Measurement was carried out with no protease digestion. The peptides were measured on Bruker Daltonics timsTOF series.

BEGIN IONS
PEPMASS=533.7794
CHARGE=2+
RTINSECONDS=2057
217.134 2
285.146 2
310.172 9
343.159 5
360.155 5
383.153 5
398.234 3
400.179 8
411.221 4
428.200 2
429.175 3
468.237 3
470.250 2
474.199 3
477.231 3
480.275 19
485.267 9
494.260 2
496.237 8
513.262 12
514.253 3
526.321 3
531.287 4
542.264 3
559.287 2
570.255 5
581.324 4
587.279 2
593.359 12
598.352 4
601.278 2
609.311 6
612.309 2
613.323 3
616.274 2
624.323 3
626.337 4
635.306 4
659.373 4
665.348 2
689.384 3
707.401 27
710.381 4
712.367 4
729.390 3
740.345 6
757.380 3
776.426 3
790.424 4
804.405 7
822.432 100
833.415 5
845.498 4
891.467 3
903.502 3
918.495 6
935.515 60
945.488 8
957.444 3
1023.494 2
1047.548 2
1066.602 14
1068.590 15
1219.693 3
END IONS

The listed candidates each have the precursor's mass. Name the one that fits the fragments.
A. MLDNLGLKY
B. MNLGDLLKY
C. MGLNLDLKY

MLDNLGLKY, candidate A. Per candidate, the matched b and y ions number 10 for A, 3 for B and 3 for C.

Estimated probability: 99%
Peak annotations: a(2) = 217.134 | y(2) = 310.172 | int(LDN) = 343.159 | b(3) = 360.155 | int(NLGL) = 398.234 | int(DNLG) = 400.179 | b(4) = 474.199 | y(4) = 480.275 | a(5) = 559.287 | b(5)-NH3 = 570.255 | b(5) = 587.279 | y(5) = 593.359 | y(6) = 707.401 | a(7) = 729.390 | b(7)-NH3 = 740.345 | b(7) = 757.380 | y(7)-H2O = 804.405 | y(7) = 822.432 | y(8)-NH3 = 918.495 | y(8) = 935.515